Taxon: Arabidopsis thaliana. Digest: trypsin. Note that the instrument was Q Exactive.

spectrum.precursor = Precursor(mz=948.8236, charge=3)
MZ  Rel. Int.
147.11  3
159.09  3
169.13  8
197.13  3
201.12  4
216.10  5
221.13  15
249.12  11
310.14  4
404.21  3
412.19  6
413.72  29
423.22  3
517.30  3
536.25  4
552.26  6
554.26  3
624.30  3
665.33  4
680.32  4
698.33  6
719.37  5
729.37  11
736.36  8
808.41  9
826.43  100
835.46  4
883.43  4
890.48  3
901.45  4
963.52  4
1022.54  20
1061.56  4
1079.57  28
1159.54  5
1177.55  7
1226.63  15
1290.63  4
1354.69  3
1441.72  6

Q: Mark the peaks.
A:
147.11 y1
169.13 internal PV-CO
197.13 internal PV
201.12 internal SI
216.10 internal SQ
221.13 a2
249.12 b2
310.14 internal PPD
404.21 y3
412.19 b3
413.72 y7(2+)
423.22 internal PPDI
517.30 y4
536.25 b5-H2O
552.26 internal PPDIE
554.26 b5
680.32 internal PPDIEQ
729.37 y6
736.36 b7-H2O
808.41 y7-H2O
826.43 y7
883.43 b8-H2O
901.45 b8
1022.54 y9
1061.56 y10-H2O
1079.57 y10
1159.54 b10-H2O
1177.55 b10
1226.63 y11
1290.63 b11
1354.69 y12
1441.72 y13

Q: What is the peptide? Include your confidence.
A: TFYAASIFFEILSQFGPVPPDIEQK
ID confidence: confident, 99%
Competing matches: none